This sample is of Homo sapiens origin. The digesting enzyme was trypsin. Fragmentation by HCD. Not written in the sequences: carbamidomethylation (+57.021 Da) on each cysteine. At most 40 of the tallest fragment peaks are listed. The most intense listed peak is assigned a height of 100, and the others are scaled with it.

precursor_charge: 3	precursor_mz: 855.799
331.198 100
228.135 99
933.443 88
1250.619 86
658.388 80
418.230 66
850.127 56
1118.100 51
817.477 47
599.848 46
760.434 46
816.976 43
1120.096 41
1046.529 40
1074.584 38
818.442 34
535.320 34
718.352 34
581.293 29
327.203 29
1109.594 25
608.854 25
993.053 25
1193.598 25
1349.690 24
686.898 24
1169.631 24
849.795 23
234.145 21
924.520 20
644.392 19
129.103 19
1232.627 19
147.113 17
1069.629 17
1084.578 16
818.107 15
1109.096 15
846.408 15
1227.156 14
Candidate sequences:
1) INVAAKRGMKFVGFISQHYSPSK (very strong)
PTMs: none
Elemental formula: C117H185N33O30S
Monoisotopic mass: 2564.3686 Da
Matched intensity: 96%
Taxon: Homo sapiens
Fragment ions:
- y1-H2O, 129.103
- y1, 147.113
- b2, 228.135
- y2, 234.145
- b3, 327.203
- y3, 331.198
- y4, 418.230
- b10^2, 535.320
- y5, 581.293
- b11-H2O^2, 599.848
- b11^2, 608.854
- b12^2, 658.388
- b13^2, 686.898
- y6, 718.352
- b14^2, 760.434
- b15^2, 816.976
- b15^2 iso1, 817.477
- y22^3, 818.107
- y22^3 iso1, 818.442
- y7, 846.408
- precursor-H2O^3, 849.795
- precursor-NH3^3, 850.127
- b17^2, 924.520
- y8, 933.443
- b18^2, 993.053
- y9, 1046.529
- b10, 1069.629
- b19^2, 1074.584
- y19^2, 1084.578
- b20-H2O^2, 1109.096
- b20-NH3^2, 1109.594
- b20^2, 1118.100
- y20^2, 1120.096
- y21^2, 1169.631
- y10, 1193.598
- y11, 1250.619
- y12, 1349.690